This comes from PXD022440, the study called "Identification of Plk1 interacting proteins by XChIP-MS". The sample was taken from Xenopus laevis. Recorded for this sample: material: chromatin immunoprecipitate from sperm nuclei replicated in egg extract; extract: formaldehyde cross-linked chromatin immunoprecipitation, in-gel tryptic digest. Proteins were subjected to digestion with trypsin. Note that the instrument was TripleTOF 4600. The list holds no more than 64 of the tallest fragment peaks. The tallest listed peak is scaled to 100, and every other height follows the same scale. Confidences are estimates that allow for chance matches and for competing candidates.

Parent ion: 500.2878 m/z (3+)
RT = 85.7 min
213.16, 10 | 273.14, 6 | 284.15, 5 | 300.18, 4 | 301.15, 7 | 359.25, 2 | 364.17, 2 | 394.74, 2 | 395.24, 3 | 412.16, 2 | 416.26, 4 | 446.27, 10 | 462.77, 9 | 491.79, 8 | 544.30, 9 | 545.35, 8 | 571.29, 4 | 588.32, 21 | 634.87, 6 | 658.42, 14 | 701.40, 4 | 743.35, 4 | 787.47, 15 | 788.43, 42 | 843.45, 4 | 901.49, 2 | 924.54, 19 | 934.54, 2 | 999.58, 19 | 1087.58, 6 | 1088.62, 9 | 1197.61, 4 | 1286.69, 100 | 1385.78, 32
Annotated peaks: y3 +LAR (359.25), y4 +S (446.27), y5 +V (545.35), y6 +L (658.42), y7 +E (787.47), y8 +H (924.54), y8^2 (462.77), y9 +Y (1087.58), y9^2 (544.30), y11 +AQ (1286.69), y12 +V (1385.78), b2 +IV (213.16), b4-NH3 (395.24)
Putative peptide: IVAQYHELVSLAR
How sure: 99%
Error: +7.5 ppm
Measured neutral mass: 1497.842 Da